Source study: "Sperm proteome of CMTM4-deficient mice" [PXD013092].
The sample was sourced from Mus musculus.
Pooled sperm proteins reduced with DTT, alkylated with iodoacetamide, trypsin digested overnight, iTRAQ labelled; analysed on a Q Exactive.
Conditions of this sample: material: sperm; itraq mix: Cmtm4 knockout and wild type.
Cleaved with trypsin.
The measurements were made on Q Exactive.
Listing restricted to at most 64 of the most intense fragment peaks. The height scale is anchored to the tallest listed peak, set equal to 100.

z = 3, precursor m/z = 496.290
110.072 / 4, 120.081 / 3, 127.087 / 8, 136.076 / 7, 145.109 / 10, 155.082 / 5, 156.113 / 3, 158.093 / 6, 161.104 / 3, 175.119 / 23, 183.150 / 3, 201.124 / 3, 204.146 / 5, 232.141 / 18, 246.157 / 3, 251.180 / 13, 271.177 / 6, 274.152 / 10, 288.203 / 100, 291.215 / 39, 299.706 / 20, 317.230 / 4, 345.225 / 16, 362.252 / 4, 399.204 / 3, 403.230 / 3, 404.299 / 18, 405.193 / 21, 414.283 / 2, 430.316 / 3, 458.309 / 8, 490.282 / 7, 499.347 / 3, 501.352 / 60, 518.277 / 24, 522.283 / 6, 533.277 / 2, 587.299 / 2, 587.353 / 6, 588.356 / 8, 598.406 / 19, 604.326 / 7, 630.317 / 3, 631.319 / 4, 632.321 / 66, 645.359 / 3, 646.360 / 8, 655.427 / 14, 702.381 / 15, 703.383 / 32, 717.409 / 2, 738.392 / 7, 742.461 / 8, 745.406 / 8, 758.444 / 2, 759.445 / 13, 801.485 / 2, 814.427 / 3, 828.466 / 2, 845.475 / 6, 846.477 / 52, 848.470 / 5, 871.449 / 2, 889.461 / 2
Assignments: [(291.215, "y1+"), (404.299, "y2+"), (501.352, "y3+"), (251.180, "y3++"), (598.406, "y4+"), (299.706, "y4++"), (655.427, "y5+"), (742.461, "y6+"), (274.152, "b1+"), (405.193, "b2+"), (518.277, "b3+"), (632.321, "b4+"), (745.406, "b5+"), (889.461, "b7+"), (814.427, "b6-H2O+"), (871.449, "b7-H2O+"), (246.157, "a1+"), (604.326, "a4+"), (717.409, "a5+"), (490.282, "precursor-H2O+++"), (127.087, "int. GP-CO"), (155.082, "int. GP"), (201.124, "int. IS"), (145.109, "intact tag")]
Candidates:
- [+144.1021]-EMLNISGPPLK[+144.1021] (99%)
Modifications: an iTRAQ 4-plex tag on the N-terminus and an iTRAQ 4-plex tag on K11
Formula: C61[13C]6H115N15[15N]2O18S
Monoisotopic mass: 1485.8469 Da
Cleavages seen: 10 of 10
Source protein: Cytosol aminopeptidase (Lap3, Q9CPY7)
Residues the ladder does not order: none